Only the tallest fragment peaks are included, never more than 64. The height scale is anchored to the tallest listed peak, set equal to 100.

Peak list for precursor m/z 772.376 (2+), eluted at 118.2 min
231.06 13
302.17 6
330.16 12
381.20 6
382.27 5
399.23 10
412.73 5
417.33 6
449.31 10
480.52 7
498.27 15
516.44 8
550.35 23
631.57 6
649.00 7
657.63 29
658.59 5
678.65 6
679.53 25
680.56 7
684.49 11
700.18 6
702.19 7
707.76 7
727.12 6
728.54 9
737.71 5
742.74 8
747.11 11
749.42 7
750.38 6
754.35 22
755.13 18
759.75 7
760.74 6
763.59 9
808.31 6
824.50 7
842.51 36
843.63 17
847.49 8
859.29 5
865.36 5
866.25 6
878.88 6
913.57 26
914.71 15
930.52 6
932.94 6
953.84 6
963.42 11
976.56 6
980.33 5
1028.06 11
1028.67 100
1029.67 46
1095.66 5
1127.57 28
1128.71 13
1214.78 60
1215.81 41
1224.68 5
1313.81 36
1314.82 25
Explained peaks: {"449.31": "y3", "550.35": "y4", "679.53": "y5", "842.51": "y6", "913.57": "y7", "1028.67": "y8", "1127.57": "y9", "1214.78": "y10", "1313.81": "y11", "657.63": "y11^2+", "231.06": "b2", "330.16": "b3", "417.33": "b4", "516.44": "b5", "631.57": "b6", "865.36": "b8", "1095.66": "b10", "824.50": "y6-H2O", "399.23": "b4-H2O", "498.27": "b5-H2O", "684.49": "b7-H2O", "847.49": "b8-H2O", "976.56": "b9-H2O", "1224.68": "b11-H2O", "763.59": "prec-H2O^2+", "680.56": "y5 isotope", "843.63": "y6 isotope", "914.71": "y7 isotope", "1029.67": "y8 isotope", "1128.71": "y9 isotope", "1215.81": "y10 isotope", "1314.82": "y11 isotope"}
Peptide: TEVSVDAYETFFK(+8.01)
Probability correct: 99%
Modifications: a heavy SILAC label on K13
Elemental formula: C65[13C]6H102N12[15N]2O24
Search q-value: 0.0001
Protein match: 3-hydroxy-3-methylglutaryl coenzyme A synthase (mvaS, A0A0H3KAI2)
Residues: 339-351
Organism: Staphylococcus aureus
Stretches of unproven order: T1-E2, F11-K13

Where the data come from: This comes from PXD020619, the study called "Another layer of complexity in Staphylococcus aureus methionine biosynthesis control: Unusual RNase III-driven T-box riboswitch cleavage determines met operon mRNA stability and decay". Sample from Staphylococcus aureus subsp. aureus str. Newman. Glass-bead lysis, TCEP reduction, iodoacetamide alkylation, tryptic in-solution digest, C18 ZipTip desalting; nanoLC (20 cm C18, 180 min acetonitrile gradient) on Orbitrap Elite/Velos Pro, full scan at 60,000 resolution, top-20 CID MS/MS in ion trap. The proteins had been digested by trypsin. The fragmentation method was CID. Fragment masses are of low resolution, good to about 0.5 m/z.